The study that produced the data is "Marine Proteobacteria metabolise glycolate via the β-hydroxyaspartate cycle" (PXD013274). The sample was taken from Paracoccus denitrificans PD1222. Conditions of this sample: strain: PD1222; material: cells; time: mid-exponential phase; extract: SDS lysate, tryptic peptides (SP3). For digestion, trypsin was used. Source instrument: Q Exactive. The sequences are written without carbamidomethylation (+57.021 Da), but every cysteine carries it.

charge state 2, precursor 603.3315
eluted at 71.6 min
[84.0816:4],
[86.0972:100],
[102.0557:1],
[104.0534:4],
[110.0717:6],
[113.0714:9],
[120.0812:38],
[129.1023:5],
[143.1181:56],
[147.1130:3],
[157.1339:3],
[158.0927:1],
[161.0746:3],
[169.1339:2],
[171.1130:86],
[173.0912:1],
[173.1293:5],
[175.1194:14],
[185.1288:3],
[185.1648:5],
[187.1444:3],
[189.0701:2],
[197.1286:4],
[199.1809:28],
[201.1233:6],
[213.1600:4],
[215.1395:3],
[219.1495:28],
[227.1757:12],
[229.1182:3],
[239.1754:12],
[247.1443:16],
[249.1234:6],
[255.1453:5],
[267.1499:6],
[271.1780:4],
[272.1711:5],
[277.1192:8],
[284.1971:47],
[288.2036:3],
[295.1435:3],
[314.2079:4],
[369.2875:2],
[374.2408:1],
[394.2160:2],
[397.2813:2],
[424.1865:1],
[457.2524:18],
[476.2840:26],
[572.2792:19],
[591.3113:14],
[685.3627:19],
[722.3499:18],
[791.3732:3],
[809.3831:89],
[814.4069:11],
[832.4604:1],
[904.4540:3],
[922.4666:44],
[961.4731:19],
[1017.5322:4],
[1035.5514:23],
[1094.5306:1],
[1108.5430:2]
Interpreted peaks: 175.12 y1+ +R; 288.20 y2+ +L; 476.28 y4+ +ST; 591.31 y5+ +D; 722.35 y6+ +M; 809.38 y7+ +S; 922.47 y8+ +L; 1035.55 y9+ +L; 171.11 b2+ +AV; 284.20 b3+ +L; 397.28 b4+ +L; 158.09 y1-NH3+; 271.18 y2-NH3+; 791.37 y7-H2O+; 904.45 y8-H2O+; 1017.53 y9-H2O+; 143.12 a2+; 369.29 a4+; 173.13 internal LS-CO; 185.16 internal VL-CO; 187.14 internal TL-CO; 197.13 internal TL-H2O; 199.18 internal LL-CO; 201.12 internal LS; 213.16 internal VL; 215.14 internal TL; 227.18 internal LL; 314.21 internal LLS; 86.10 imm L/I; 104.05 imm M
Interpretation: AVLLSMDSTLR
Conf.: secure
Chemical formula: C51H92N14O17S; Explained intensity: 70%; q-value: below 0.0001; Source protein: 20S proteasome, A and B subunits (Pden_0826, A1B094); Location: 188-198; Measured neutral mass: 1204.648 Da; Residues whose order the peaks leave open: A1-V2, S8-T9